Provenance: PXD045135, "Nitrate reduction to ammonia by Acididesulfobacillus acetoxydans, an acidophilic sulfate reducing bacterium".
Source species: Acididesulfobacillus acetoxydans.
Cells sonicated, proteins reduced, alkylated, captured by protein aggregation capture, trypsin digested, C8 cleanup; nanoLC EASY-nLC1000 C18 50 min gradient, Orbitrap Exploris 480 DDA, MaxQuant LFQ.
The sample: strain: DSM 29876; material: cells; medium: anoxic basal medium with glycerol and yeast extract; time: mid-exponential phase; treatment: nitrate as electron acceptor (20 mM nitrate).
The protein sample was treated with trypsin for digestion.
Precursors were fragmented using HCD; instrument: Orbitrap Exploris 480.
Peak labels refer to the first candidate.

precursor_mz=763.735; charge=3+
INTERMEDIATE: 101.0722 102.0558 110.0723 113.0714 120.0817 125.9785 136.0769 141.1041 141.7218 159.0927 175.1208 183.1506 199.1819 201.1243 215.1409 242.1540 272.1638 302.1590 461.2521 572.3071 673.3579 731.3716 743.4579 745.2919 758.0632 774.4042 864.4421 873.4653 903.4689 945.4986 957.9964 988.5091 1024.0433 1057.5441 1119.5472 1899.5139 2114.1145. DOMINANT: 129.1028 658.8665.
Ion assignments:
* 101.07 = Q immonium
* 102.06 = E immonium
* 129.10 = y(1)-H2O+
* 201.12 = y(2)-NH3+
* 242.15 = int(GLA)
* 272.16 = b(3)+
* 572.31 = y(5)+
* 673.36 = y(6)+
* 758.06 = parent-NH3+++
* 774.40 = y(7)+
* 873.47 = y(8)+
* 988.51 = y(9)+
* 1057.54 = y(20)-NH3++
* 1119.55 = y(10)+
* 2114.11 = y(20)-NH3+
Matches:
  TGLAEMLKGGVIMDVTTPEQAK (confidence 90%)
Formula: C98H169N25O33S2
Matched intensity: 41%
Cleavages seen: 7 of 21
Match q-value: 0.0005
Species: Acididesulfobacillus acetoxydans
Order taken from the database: T1-L3, A4-I12, P18-K22